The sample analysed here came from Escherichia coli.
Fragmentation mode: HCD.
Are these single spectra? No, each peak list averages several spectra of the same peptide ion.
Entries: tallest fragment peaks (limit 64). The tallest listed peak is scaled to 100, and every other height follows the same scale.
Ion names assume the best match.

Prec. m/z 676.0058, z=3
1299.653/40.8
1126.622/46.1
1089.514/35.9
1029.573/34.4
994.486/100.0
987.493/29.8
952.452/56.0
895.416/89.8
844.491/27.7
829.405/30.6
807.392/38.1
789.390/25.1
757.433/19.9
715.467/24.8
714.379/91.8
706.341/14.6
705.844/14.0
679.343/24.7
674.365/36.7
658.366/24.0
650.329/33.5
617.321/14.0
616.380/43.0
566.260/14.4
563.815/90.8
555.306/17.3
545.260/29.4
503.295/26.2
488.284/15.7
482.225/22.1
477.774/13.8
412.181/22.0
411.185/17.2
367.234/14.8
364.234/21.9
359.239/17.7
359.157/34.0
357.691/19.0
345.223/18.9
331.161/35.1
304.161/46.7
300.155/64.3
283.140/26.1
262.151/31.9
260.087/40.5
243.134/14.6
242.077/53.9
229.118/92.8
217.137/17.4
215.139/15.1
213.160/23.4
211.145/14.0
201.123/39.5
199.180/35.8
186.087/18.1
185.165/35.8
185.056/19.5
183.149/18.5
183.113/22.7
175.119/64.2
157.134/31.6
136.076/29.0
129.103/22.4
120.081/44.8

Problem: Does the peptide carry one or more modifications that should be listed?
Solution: None.

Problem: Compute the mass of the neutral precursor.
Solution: 2024.996 Da, obtained as 3 × (m/z − 1.00728).

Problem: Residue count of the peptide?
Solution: It contains 17 residues.

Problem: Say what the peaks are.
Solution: 136.08 is imm Y, 175.12 is y1, 201.12 is a2, 229.12 is b2, 300.16 is b3, 359.24 is y3, 412.18 is int(ANEP), 488.28 is y4, 545.26 is y8++, 650.33 is y10++, 674.37 is y5, 705.84 is y11-H2O++, 706.34 is y11-NH3++, 789.39 is y6, 807.39 is y13++, 952.45 is y7, 1089.51 is y8, 1299.65 is y10

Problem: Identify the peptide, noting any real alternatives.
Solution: LDAIANEPLHYDWEALR (confidence 0.99)

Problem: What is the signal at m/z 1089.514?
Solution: m/z 1089.514 is identified as y8, representing the last 8 residues (HYDWEALR), charge 1+.